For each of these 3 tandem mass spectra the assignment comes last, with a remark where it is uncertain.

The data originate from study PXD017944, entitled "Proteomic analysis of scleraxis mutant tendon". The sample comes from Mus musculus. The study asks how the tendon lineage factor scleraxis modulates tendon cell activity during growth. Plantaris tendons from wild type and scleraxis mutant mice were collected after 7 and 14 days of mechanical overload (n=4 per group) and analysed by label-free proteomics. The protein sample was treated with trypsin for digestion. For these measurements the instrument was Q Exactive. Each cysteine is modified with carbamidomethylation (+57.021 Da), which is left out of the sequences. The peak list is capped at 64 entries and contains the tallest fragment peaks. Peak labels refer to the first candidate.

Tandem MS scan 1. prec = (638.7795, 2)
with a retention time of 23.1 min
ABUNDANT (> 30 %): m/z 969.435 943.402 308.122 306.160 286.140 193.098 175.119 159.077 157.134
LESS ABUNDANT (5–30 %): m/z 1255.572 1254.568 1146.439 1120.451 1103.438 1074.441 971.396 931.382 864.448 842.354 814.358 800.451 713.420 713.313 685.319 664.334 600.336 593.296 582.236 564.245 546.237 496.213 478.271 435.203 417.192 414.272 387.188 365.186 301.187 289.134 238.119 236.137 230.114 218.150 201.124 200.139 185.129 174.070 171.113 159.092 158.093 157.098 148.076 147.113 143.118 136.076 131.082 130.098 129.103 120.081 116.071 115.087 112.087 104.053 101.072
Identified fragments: 175.12 y1, 306.16 y2, 435.20 y3, 564.25 y4, 969.44 y7, 582.24 y9^2, 171.11 b2, 308.12 b3, 713.31 b6, 842.35 b7, 971.40 b8, 158.09 y1-NH3, 289.13 y2-NH3, 417.19 y3-H2O, 546.24 y4-H2O, 1146.44 y9-NH3, 143.12 a2, 685.32 a6, 814.36 a7, 943.40 a8, 104.05 imm(M), 112.09 imm(R-NH3), 136.08 imm(Y)
Leading candidate: LGDLYEEEMR, carrying a sodium ion in place of a proton (+21.982 Da) at an undetermined site [90%]

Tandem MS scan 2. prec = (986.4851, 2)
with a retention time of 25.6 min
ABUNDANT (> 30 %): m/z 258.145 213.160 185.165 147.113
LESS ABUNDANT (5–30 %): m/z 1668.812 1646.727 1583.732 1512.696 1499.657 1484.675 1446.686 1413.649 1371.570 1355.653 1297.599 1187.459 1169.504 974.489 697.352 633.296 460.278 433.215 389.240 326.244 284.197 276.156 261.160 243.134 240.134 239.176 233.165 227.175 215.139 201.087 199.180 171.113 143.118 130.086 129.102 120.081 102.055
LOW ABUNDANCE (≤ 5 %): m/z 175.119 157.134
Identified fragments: 147.11 y1, 276.16 y2, 389.24 y3, 460.28 y4, 1297.60 y13, 1499.66 y15, 1646.73 y16, 213.16 b2, 326.24 b3, 1512.70 b15, 1583.73 b16, 129.10 y1-H2O, 130.09 y1-NH3, 258.15 y2-H2O, 185.17 a2, 199.18 int. LL-CO, 215.14 int. IE-CO, 227.18 int. LL, 233.17 int. LF-CO, 243.13 int. IE, 261.16 int. LF, 102.06 imm(E), 120.08 imm(F)
Leading candidate: VLLFSDGNSQGATAEAIEK plus a sodium ion in place of a proton (+21.982 Da), site not determined [40%]

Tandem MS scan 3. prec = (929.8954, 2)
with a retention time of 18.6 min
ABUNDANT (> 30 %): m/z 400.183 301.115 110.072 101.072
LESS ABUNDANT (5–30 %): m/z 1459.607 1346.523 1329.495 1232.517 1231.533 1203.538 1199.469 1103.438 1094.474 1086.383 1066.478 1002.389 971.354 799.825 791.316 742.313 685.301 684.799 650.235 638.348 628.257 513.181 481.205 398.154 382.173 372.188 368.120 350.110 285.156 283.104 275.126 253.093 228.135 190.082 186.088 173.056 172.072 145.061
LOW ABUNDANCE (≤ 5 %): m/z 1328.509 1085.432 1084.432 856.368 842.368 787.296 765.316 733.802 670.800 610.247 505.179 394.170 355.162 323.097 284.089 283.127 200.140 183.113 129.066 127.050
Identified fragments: no ion series assigned
Leading candidate: no peptide assigned